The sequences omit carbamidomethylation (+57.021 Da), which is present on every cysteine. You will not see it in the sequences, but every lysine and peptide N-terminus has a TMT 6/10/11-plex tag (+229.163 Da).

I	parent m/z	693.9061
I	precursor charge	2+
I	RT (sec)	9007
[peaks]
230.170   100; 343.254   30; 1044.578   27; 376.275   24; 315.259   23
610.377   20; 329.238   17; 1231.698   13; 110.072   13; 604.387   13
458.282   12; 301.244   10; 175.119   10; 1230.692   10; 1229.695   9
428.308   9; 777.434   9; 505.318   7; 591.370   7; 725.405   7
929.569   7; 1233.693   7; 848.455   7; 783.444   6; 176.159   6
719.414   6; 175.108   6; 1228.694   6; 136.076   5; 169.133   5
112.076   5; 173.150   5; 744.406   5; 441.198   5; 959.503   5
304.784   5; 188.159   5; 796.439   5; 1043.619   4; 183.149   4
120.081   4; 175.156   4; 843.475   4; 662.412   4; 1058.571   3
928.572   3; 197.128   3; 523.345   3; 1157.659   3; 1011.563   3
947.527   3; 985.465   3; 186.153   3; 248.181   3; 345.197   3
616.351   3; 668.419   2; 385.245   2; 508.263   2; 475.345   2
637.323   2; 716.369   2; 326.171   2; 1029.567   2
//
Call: VVYAN[+0.9840]SFK, almost certain, 99%
Monoisotopic mass: 1385.7960 Da | Mass error: +1.2 ppm | Bond coverage: 7 of 7 | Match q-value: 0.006 | From protein: Sodium/potassium-transporting ATPase subunit alpha (A0A2H5BFD5) | Location: 208-215 | Neutral mass: 1385.798 Da
Fragment assignments:
intact tag: 230.17
y1: 376.28
y3: 610.38
b1: 329.24
a1: 301.24
b2: 428.31
b5: 777.43
b3: 591.37
y4: 725.41
imm(Y): 136.08
y6: 959.50
y5: 796.44
imm(F): 120.08
b4: 662.41
y7: 1058.57
y2: 523.35

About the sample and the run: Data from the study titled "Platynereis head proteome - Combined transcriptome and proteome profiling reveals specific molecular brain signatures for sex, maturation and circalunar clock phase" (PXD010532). The sample analysed here came from Platynereis dumerilii. The sample: material: head; time: immature; mixed in run: new moon and free-running full moon, immature heads. Protein cleavage by trypsin. Instrument: Q Exactive; fragmentation: HCD.